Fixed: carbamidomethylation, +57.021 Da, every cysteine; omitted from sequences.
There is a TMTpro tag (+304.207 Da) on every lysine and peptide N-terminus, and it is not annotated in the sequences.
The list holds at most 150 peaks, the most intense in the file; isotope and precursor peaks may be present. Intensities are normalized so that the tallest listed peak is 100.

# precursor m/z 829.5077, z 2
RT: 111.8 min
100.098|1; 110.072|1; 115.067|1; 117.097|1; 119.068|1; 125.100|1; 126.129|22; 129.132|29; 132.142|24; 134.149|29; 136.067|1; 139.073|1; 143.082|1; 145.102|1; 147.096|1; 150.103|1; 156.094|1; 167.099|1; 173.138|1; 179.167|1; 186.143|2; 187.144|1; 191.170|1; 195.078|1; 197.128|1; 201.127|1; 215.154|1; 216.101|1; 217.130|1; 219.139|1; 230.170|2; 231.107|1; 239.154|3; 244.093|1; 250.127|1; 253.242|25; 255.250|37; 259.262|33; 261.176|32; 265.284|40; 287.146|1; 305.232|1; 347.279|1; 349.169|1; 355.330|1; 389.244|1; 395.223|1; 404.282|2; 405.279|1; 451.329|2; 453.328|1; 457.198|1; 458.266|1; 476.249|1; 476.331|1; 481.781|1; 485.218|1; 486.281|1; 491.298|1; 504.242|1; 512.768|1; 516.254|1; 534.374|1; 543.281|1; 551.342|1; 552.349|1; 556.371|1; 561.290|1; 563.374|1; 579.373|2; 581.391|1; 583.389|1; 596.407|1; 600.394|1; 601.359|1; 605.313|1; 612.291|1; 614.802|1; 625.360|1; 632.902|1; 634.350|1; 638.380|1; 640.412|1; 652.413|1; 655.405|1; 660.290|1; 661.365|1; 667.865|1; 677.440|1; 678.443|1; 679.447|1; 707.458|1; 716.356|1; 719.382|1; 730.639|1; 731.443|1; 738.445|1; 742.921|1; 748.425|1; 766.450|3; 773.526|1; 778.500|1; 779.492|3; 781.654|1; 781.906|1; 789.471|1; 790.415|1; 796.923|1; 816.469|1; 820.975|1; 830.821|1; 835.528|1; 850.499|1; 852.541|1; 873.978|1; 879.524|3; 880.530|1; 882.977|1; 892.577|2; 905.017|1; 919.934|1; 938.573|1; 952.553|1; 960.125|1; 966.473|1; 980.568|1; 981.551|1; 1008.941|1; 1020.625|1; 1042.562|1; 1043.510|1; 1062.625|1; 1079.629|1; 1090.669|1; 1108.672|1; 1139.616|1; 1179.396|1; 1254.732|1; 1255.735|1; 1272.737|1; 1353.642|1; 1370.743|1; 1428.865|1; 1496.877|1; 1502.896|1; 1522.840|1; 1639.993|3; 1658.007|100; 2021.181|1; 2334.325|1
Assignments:
579.373 → y2 +QK
779.492 → y4 +TV
892.577 → y5 +I
1020.625 → y6 +Q
1254.732 → y8 +FS
404.282 → b1 +V
638.380 → b3 +FS
879.524 → b5 +QI
980.568 → b6 +T
1079.629 → b7 +V
748.425 → b4-H2O
1658.007 → p
126.129 → reporter ion
129.132 → reporter ion
132.142 → reporter ion
134.149 → reporter ion
880.530 → b5 iso1
1255.735 → y8 iso1
Matches:
1. VFSQITVQK (90%)
Elemental formula: C64[13C]14H130N14[15N]4O20
Precursor error: -3.1 ppm
Share of listed intensity explained: 48%

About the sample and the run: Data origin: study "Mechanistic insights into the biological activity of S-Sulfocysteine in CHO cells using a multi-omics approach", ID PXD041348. The sample was taken from Cricetulus griseus. Recorded for this sample: run type: fraction series; strain: CHO-K1 GS; material: cells; extract: tryptic peptides, high pH reversed-phase fraction; fraction: fraction 4. The proteins underwent trypsin digestion. Analysis was carried out on timsTOF Pro.